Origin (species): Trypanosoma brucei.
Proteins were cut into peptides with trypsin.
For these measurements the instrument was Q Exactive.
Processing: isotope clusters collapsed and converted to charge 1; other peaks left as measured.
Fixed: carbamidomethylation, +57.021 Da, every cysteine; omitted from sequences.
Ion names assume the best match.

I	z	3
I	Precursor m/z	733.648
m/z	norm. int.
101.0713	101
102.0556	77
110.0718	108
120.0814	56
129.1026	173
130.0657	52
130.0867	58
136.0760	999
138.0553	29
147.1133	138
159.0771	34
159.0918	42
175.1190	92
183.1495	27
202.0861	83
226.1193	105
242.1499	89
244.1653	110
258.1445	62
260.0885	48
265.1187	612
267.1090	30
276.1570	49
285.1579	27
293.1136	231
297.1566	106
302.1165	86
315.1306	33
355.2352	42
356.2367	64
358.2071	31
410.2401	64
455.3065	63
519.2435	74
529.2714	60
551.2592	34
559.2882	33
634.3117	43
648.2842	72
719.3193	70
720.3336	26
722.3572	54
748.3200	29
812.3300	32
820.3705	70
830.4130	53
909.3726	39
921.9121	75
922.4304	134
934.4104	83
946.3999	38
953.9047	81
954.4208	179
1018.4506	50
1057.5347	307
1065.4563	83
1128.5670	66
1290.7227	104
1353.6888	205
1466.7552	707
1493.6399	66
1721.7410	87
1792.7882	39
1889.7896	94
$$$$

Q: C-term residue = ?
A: K, that is, lysine.

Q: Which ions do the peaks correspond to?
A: 147.1133 = y1 | 276.1570 = y2 | 519.2435 = y4 | 648.2842 = y5 | 719.3193 = y6 | 820.3705 = y7 | 934.4104 = y8 | 1493.6399 = y12 | 1721.7410 = y14 | 1792.7882 = y15 | 953.9047 = y16++ | 1018.4506 = y17++ | 293.1136 = b2 | 129.1026 = y1-H2O | 130.0867 = y1-NH3 | 258.1445 = y2-H2O | 130.0657 = y2-NH3++ | 1889.7896 = y16-NH3 | 265.1187 = a2 | 267.1090 = int. EH | 285.1579 = int. NAV | 315.1306 = int. ENA | 101.0713 = immonium Q | 102.0556 = immonium E | 110.0718 = immonium H | 120.0814 = immonium F | 136.0760 = immonium Y

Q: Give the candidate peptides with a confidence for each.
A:
  YENAVEHFM(ox)QNTAENEEK (confidence 99%)

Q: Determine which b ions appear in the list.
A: b2.

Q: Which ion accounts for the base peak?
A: m/z 136.0760 is identified as immonium Y, representing the immonium ion of tyrosine.

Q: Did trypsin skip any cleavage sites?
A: No.

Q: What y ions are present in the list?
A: y1, y2, y4, y5, y6, y7, y8, y12, y14, y15, y16 and y17.